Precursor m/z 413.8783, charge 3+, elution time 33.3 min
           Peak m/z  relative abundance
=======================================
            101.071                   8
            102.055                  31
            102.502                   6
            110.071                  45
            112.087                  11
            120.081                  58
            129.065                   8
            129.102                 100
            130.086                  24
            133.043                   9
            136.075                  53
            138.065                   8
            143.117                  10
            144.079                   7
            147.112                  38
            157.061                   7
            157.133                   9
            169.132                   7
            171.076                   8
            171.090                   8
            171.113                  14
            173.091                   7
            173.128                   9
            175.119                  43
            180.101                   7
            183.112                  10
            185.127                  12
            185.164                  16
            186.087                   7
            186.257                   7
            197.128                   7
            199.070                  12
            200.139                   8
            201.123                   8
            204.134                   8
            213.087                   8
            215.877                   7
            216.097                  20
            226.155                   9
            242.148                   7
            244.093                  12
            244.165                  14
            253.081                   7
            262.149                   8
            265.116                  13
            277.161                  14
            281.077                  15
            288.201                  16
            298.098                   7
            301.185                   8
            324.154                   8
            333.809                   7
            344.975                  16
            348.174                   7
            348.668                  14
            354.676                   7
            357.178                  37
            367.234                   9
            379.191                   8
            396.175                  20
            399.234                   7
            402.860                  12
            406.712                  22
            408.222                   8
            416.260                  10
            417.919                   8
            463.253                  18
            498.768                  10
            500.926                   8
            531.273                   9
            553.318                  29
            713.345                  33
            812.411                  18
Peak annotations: y1 +R at 175.119, y2 +I at 288.201, y3 +Q at 416.260, y4 +H at 553.318, y4 2+ at 277.161, y5 +C[+57.0215] at 713.345, y5 2+ at 357.178, y6 +V at 812.411, y6 2+ at 406.712, y7 2+ +L at 463.253, y8 2+ +A at 498.768, b2 +NE at 244.093, y3-NH3 at 399.234, y5-NH3 2+ at 348.668, b3-NH3 at 298.098, a2 at 216.097, imm. Q at 101.071, imm. E at 102.055, imm. H at 110.071, imm. R-NH3 at 112.087, imm. C(cam) at 133.043
Candidates, best first:
  NEALVC[+57.0215]HQIR	confident, 99%
Calculated monoisotopic mass: 1238.6190 Da; Error: -4.8 ppm; Backbone bonds with an ion: 8 of 9; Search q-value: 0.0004; Taxon: Homo sapiens; Precursor neutral mass: 1238.613 Da; Stretches of unproven order: N1-E2

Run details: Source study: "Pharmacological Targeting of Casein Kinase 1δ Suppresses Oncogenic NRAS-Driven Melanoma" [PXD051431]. Sample source (organism): Homo sapiens. The protease used was trypsin. Fragmentation was carried out by HCD, with Q Exactive as the instrument.